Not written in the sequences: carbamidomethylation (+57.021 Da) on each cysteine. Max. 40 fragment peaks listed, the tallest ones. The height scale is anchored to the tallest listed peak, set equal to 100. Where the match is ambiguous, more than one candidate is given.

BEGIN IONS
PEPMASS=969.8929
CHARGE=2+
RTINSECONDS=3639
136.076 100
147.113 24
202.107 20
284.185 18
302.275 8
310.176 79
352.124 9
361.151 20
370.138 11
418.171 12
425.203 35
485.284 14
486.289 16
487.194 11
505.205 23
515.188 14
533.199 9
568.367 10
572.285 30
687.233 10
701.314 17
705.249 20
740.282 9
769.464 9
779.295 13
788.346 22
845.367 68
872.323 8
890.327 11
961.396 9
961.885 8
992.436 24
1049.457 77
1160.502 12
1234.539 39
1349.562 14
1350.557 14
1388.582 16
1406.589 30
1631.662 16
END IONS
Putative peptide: SGYN[-17.0265]GAGDGQGFGSEFDYK
Reliability: 0.70
Alternatives: none of these [0.30]
Fragment ions: 136.08 (Imm-Y); 310.18 (y2); 1049.46 (y9); 845.37 (y7); 1234.54 (y11); 425.20 (y3); 1406.59 (y13); 147.11 (y1); 992.44 (y8); 505.21 (a6); 788.35 (y6); 705.25 (b8); 701.31 (y5); 1631.66 (y16); 1388.58 (y13-H2O); 515.19 (b6-H2O); 1350.56 (y12 iso1); 1349.56 (y12); 890.33 (b10); 687.23 (b8-H2O); 533.20 (b6); 872.32 (b10-H2O)

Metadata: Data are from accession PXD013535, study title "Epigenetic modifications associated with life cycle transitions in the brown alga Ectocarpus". Sampled organism(s): Ectocarpus siliculosus. Recorded for this sample: strain: Ec32; material: histones from isolated nuclei; extract: acid-extracted histones, SDS-PAGE gel band, protease digest. The digestion used trypsin. The instrument in this experiment was Q Exactive HF-X; ions were fragmented by HCD.